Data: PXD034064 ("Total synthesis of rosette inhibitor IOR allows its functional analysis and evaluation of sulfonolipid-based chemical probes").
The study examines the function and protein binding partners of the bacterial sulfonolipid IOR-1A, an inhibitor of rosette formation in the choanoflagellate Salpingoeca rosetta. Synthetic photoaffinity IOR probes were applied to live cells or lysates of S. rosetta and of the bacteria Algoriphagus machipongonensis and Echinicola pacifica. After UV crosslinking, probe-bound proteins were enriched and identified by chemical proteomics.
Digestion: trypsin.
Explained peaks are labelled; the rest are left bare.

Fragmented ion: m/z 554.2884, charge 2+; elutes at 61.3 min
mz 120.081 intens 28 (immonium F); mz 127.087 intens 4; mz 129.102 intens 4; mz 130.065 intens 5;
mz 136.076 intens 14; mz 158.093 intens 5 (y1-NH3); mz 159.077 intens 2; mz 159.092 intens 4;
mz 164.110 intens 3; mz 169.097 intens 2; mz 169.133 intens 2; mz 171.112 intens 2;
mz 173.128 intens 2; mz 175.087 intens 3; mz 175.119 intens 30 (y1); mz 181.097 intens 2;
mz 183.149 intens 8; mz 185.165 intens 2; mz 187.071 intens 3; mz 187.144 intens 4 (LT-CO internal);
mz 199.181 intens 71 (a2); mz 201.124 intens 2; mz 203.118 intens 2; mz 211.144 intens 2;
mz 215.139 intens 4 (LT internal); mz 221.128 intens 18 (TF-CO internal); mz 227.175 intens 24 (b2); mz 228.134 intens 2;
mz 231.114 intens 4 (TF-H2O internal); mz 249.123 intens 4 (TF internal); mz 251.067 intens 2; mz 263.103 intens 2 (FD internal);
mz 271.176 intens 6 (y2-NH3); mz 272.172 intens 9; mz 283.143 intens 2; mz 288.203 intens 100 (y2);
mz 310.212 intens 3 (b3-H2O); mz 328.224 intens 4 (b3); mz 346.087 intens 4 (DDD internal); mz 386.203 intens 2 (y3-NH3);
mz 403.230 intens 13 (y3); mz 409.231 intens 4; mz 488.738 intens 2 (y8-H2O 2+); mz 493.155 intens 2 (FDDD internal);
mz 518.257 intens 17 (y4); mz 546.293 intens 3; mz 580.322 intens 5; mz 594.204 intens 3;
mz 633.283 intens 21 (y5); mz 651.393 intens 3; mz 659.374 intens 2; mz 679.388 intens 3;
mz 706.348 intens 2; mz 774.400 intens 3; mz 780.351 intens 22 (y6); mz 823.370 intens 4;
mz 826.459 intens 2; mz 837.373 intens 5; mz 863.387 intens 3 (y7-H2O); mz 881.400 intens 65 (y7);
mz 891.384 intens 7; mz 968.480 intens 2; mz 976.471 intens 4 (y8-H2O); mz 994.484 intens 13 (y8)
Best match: ILTFDDDIR [0.99]
Modifications: none; Molecular formula: C49H78N12O17; Theoretical neutral mass: 1106.5608 Da; Bond coverage: 8 of 8; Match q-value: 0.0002; Protein: LRRK2 ARM repeat domain-containing protein (PTSG_04942, F2U923); Protein positions: 265-273; Taxon: Salpingoeca rosetta; Order taken from the database: none